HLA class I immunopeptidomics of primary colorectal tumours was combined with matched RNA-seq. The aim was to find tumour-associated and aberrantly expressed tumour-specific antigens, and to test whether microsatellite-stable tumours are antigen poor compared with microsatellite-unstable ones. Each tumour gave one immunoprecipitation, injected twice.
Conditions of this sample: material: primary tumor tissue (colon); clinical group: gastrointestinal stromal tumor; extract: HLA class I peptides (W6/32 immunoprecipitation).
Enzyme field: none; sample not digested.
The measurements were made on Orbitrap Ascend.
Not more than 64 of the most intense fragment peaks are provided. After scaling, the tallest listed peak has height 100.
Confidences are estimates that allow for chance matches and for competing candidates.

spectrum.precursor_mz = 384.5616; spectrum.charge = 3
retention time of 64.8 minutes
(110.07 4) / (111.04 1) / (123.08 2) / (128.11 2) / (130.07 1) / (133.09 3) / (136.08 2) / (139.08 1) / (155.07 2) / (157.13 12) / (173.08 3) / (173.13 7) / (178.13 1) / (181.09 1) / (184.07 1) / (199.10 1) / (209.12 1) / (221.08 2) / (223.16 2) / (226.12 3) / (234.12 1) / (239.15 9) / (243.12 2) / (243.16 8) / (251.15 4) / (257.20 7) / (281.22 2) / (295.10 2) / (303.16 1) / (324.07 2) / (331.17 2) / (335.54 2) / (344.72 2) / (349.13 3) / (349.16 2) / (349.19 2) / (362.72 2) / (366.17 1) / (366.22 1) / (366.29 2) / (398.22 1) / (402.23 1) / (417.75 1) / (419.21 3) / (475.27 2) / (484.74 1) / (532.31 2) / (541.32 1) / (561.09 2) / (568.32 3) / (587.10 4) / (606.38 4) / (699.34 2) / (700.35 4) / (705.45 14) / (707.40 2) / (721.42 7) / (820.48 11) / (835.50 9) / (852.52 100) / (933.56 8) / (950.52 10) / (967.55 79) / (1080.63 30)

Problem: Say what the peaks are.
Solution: y(4) = 568.32 | y(5)^2 = 362.72 | y(6) = 852.52 | y(7) = 967.55 | y(8) = 1080.63 | y(5)-NH3 = 707.40 | y(6)-NH3 = 835.50 | y(7)-NH3 = 950.52 | y(7)-H2O^2 = 475.27 | y(8)-NH3^2 = 532.31 | a(2) = 157.13

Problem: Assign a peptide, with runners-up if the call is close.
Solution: AIDKRFRVF, probability 0.99

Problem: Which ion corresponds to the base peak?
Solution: Assignment for m/z 852.52: y(6), i.e. the last 6 residues (KRFRVF), charge 1+.